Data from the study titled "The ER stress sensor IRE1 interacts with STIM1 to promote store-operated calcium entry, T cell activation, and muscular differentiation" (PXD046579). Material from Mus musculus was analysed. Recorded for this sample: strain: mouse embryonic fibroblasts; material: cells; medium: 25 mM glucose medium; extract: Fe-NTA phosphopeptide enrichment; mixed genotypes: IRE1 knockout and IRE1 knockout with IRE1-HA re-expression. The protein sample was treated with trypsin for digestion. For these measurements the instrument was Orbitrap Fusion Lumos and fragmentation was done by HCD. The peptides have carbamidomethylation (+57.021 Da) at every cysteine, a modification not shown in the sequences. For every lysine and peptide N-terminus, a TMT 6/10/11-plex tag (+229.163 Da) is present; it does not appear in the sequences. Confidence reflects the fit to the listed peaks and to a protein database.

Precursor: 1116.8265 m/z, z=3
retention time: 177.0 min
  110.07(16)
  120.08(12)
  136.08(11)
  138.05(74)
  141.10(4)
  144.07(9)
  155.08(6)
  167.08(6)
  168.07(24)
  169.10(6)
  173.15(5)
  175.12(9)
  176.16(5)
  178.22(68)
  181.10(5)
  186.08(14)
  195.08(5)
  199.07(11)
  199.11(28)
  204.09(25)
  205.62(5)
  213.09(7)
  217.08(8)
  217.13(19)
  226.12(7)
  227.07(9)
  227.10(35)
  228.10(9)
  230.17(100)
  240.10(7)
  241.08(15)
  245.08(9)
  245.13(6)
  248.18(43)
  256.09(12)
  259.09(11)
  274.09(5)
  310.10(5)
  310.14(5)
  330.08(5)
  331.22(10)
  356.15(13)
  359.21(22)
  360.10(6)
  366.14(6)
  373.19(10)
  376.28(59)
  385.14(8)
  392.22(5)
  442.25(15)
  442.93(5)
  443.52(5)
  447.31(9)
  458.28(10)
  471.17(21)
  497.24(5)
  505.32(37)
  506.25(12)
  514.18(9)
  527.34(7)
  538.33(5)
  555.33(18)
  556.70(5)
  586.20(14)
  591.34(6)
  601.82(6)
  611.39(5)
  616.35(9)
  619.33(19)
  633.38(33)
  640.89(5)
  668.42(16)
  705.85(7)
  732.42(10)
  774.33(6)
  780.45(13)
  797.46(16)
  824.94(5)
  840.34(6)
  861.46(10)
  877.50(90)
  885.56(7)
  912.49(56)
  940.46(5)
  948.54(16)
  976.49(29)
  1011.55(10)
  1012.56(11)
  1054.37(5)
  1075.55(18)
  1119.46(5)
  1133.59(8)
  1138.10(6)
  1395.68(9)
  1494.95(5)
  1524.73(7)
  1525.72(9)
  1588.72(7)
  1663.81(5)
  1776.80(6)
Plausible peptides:
- EM(ox)LLEDVGS(ph)EEEPEEDDEAPFQEK	99%
Modifications: oxidation on M2 and phosphorylation on S9; Formula: C133[13C]8H217N28[15N]2O59PS; Matched intensity: 49%; Backbone bonds with an ion: 13 of 23; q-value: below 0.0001; Species: Mus musculus
Ion assignments: {"120.08": "F immonium", "230.17": "cleaved tag", "331.22": "a1", "356.15": "internal EEP", "359.21": "b1", "360.10": "internal EDD", "373.19": "internal PFQ", "376.28": "y1", "442.25": "b2-CH4SO", "471.17": "internal PEED", "505.32": "y2", "506.25": "b2", "555.33": "b3-CH4SO", "586.20": "internal PEEDD", "591.34": "a3", "616.35": "y3-NH3", "619.33": "b3", "633.38": "y3", "668.42": "b4-CH4SO", "732.42": "b4", "780.45": "y4", "797.46": "b5-CH4SO", "861.46": "b5", "877.50": "y5", "912.49": "b6-CH4SO", "948.54": "y6", "976.49": "b6", "1011.55": "b7-CH4SO", "1012.56": "b7-CH4SO isotope", "1075.55": "b7", "1588.72": "b12-H3PO4"}